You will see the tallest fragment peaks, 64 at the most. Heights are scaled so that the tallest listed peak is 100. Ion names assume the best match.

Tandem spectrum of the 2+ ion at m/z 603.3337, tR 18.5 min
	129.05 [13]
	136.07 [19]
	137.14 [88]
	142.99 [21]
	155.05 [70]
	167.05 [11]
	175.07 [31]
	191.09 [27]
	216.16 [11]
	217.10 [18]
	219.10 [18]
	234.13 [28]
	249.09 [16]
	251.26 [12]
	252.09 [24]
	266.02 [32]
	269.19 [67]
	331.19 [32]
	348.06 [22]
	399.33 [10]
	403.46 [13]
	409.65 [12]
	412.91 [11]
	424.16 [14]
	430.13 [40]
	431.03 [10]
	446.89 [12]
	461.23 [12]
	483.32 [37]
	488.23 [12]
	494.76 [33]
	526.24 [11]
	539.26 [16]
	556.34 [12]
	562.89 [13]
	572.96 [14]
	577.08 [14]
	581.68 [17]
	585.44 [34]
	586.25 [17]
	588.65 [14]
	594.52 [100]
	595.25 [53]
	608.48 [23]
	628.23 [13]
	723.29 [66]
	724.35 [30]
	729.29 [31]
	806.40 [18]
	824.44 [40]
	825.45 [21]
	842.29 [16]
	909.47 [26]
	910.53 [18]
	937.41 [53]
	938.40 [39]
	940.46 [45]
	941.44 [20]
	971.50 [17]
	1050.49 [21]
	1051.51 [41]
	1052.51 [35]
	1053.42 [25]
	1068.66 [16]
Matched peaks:
- y1 +K(+8.01), 155.05
- y2 +N, 269.19
- y4 +TL, 483.32
- b3 +R(+10.01)QE, 424.16
- b5 +AI, 608.48
- b6 +D, 723.29
- b7 +T, 824.44
- b8 +L, 937.41
- b9 +N, 1051.51
- y1-H2O, 137.14
- y2-NH3, 252.09
- b7-H2O, 806.40
- precursor-H2O(2+), 594.52
- precursor-NH3(2+), 595.25
- b6 isotope, 724.35
- b7 isotope, 825.45
- b8 isotope, 938.40
Ranking:
#1 R(+10.01)QEAIDTLNK(+8.01), probability 99%
Molecular formula: C37[13C]12H86N10[15N]6O18 | Calculated monoisotopic mass: 1204.6531 Da | Share of listed intensity explained: 46% | Cleavages seen: 6 of 9 | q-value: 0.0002 | Source protein: 1-acyl-sn-glycerol-3-phosphate acyltransferase (SLC1, P33333) | Protein's organism: Saccharomyces cerevisiae | Observed mass: 1204.653 Da | Order not fixed by the main ion series: R1-E3, A4-I5

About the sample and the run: Species of origin: Saccharomyces cerevisiae. Conditions of this sample: material: chromatin fraction. Protease for the digest: trypsin. For these measurements the instrument was Orbitrap Fusion and fragmentation was done by HCD. Fragment m/z values are accurate only to about 0.5.